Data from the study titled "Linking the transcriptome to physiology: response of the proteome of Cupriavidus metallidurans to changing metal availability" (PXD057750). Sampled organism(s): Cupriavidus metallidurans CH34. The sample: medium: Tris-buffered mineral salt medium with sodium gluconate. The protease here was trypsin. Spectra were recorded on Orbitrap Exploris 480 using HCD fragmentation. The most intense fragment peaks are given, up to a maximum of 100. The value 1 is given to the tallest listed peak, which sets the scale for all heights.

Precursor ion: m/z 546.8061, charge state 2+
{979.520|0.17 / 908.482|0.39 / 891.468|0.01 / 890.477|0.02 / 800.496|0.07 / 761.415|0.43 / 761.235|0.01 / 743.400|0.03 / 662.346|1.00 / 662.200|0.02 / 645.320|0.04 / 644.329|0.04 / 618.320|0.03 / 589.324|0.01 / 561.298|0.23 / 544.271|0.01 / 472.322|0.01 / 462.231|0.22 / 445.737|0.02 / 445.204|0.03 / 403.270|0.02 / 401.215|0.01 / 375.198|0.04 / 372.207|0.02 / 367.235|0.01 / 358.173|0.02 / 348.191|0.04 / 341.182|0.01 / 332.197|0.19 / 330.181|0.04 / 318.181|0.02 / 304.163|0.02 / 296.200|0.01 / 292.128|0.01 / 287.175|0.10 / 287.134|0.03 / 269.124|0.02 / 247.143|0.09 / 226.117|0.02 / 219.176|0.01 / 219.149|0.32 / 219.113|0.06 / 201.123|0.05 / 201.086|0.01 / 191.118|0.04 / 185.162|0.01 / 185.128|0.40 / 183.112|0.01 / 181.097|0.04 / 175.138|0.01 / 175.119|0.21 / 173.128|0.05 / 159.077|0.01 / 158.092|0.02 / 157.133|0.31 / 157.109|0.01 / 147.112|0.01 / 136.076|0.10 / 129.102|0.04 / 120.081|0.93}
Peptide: LAFVTVSAER
Certainty: 99%
Formula: C49H81N13O15 | Monoisotopic mass: 1091.5975 Da | Mass error: +0.1 ppm | Cleavages seen: 9 of 9 | Order not shown by the fragments: none
Labelled peaks: y1 at 175.119, y2 at 304.163, y3 at 375.198, y4 at 462.231, y5 at 561.298, y6 at 662.346, y7 at 761.415, y8 at 908.482, y9 at 979.520, b2 at 185.128, b3 at 332.197, y1-18 at 157.109, y1-17 at 158.092, y2-17 at 287.134, y3-17 at 358.173, y4-17 at 445.204, y5-17 at 544.271, y6-17 at 645.320, y7-18 at 743.400, y7-18(2+) at 372.207, y8-18 at 890.477, y8-18(2+) at 445.737, a2 at 157.133, int. SA at 159.077, int. VT-28 at 173.128, int. VT-18 at 183.112, int. AF-28 at 191.118, int. AE at 201.086, int. VT at 201.123, int. AF at 219.113, int. FV-28 at 219.149, int. FV at 247.143, int. AFV at 318.181, int. FVT-18 at 330.181, int. FVT at 348.191, Imm-F at 120.081